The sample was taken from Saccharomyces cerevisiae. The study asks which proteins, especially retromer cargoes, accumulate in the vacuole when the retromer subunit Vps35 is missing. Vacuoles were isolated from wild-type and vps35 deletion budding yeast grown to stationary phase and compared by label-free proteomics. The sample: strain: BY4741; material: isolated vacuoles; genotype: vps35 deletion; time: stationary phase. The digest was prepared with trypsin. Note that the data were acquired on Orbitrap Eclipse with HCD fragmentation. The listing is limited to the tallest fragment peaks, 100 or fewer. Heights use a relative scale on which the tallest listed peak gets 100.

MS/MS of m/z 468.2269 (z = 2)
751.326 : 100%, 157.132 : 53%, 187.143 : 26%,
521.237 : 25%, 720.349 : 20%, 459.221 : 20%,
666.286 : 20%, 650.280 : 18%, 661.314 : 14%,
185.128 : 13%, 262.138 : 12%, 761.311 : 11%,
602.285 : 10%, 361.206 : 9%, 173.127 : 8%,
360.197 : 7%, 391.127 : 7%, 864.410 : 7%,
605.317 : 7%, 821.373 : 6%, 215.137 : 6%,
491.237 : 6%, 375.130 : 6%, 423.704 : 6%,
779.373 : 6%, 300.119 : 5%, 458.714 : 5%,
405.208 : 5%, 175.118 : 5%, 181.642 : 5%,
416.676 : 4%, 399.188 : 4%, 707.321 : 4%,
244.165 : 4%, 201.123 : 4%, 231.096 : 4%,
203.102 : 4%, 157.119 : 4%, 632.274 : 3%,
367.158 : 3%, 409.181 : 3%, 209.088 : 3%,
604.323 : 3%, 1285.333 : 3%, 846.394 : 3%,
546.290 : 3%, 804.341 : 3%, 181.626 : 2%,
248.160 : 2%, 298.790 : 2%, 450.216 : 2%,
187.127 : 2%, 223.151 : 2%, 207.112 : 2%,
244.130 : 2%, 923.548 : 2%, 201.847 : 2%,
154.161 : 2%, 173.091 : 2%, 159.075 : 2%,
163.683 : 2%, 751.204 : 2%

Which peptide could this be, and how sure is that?
ALTEC(+57.02)VDK, probability 0.99

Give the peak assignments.
y2 at 262.138, y3 at 361.206, y4 at 521.237, y5 at 650.280, y6 at 751.326, y7 at 864.410, b2 at 185.128, y2-H2O at 244.130, y5-H2O at 632.274, y6-H2O++ at 367.158, y7-H2O at 846.394, y7-H2O++ at 423.704, a2 at 157.132, precursor-H2O++ at 459.221, internal LT-CO at 187.143, internal TE-CO at 203.102, internal LT at 215.137, internal TE at 231.096, internal C(+57.02)VD at 375.130, internal TEC(+57.02) at 391.127

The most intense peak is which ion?
What appears at m/z 751.326 is y6, namely the last 6 residues (TECVDK), charge 1+.

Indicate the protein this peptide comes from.
Nitrogen permease regulator 3 (NPR3, P38742), residues 622 to 629.